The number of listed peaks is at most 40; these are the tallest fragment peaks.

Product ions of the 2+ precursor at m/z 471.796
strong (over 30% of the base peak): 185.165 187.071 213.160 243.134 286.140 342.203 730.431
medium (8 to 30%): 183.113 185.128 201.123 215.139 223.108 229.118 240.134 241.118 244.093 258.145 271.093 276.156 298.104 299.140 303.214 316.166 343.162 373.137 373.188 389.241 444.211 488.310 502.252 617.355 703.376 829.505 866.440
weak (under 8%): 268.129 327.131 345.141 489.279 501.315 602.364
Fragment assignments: y2 +EK 276.156, y3 +I 389.241, y4 +V 488.310, y5 +E 617.355, y6 +L 730.431, y7 +V 829.505, b2 +LV 213.160, y2-H2O 258.145, a2 185.165, int VLE 342.203
What it could be:
- LVLEVIEK | 0.99
Elemental formula: C44H79N9O13; Monoisotopic mass: 941.5797 Da; Share of listed intensity explained: 40%; Bonds covered: 6 of 7; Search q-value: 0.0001; Protein match: ABC transporter, ATP-binding protein (CT0953, Q8KDU1); Location: 184-191; Species: Chlorobaculum tepidum; Precursor neutral mass: 941.577 Da

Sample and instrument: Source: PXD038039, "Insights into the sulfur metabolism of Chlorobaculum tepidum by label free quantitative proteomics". The biological material was derived from Chlorobaculum tepidum TLS. Sample conditions: material: whole cell lysate; time: 40 hours post incubation. Protease: trypsin. Fragmentation: HCD.